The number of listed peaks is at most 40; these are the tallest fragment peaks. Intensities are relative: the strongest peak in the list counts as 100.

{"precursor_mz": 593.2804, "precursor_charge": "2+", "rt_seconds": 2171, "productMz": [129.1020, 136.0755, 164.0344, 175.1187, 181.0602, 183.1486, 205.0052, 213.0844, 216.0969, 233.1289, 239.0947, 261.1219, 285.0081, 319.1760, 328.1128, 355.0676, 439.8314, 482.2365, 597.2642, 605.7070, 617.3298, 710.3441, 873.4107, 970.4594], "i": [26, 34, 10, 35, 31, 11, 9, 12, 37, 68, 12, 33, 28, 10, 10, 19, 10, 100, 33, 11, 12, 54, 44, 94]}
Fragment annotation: 136.08 Y immonium; 175.12 y1; 216.10 b2; 233.13 internal PY-CO; 261.12 internal PY; 319.18 y3; 482.24 y4; 597.26 y5; 710.34 y6; 873.41 y7; 970.46 y8
Ranking: {"SQPYIDYGSR": "near certain"}
Modifications: none; Chemical formula: C52H76N14O18; Theoretical neutral mass: 1184.5462 Da; Explained intensity: 73%; Cleavages seen: 7 of 9; Order taken from the database: S1-Q2, G8-S9

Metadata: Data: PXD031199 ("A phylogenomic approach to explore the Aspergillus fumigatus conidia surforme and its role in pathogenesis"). Recorded for this sample: material: conidial surface peptides (trypsin shaving); medium: potato dextrose agar. Proteolytic enzyme: trypsin. The spectra were recorded on Q Exactive HF.